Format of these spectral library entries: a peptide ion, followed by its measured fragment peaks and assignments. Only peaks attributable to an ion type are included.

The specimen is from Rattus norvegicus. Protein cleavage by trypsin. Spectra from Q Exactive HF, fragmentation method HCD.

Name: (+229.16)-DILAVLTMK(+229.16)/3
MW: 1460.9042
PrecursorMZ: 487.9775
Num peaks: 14
104.054 8 Imm-M
215.139 6 int(LT)
230.170 21 cleaved tag
345.199 7 b1
376.276 74 y1
458.283 19 b2
507.317 49 y2
571.366 35 b3
608.365 60 y3
642.404 100 b4
703.440 8 y4-H2O
721.453 14 y4
741.471 58 b5
854.555 8 b6
Conf.: almost certain